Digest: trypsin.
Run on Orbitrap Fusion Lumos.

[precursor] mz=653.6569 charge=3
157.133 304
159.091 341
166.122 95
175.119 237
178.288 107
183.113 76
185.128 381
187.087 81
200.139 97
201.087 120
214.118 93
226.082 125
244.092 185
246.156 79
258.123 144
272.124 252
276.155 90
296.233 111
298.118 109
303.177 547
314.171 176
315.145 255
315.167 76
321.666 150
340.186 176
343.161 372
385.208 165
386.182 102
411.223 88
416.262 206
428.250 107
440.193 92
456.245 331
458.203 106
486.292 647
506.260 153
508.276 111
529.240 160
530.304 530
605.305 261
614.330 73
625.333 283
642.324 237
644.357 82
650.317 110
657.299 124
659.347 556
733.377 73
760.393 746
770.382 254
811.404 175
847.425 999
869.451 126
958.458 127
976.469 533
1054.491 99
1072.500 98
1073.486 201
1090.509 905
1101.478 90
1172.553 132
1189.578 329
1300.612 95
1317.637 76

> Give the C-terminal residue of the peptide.
Arginine, R.

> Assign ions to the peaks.
175.119 → y1+
246.156 → y2+
303.177 → y3+
416.262 → y4+
530.304 → y5+
659.347 → y6+
760.393 → y7+
847.425 → y8+
976.469 → y9+
1090.509 → y10+
1189.578 → y11+
1317.637 → y12+
185.128 → b2+
314.171 → b3+
385.208 → b4+
456.245 → b5+
642.324 → b6+
770.382 → b7+
869.451 → b8+
1300.612 → b12+
321.666 → y6-NH3++
958.458 → y9-H2O+
1072.500 → y10-H2O+
1073.486 → y10-NH3+
1172.553 → y11-NH3+
650.317 → y12-H2O++
157.133 → a2+
428.250 → a5+
614.330 → a6+
201.087 → int(AE)
214.118 → int(VN)
226.082 → int(NE-H2O)
244.092 → int(NE)
258.123 → int(AW)
272.124 → int(AEA)
315.145 → int(WQ)
343.161 → int(VNE)
386.182 → int(AWQ)
458.203 → int(EAAW)
159.091 → immonium W

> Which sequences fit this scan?
IAEAAWQVNESTENIGAR
Conf.: 99%

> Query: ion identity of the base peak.
The peak at m/z 847.425 is assigned to y8+, which represents the last 8 residues (STENIGAR), charge 1+.

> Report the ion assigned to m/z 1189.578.
Identity of m/z 1189.578: y11+ - the last 11 residues (VNESTENIGAR), charge 1+.

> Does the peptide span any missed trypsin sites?
No site was missed.

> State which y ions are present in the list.
y1, y2, y3, y4, y5, y6, y7, y8, y9, y10, y11 and y12.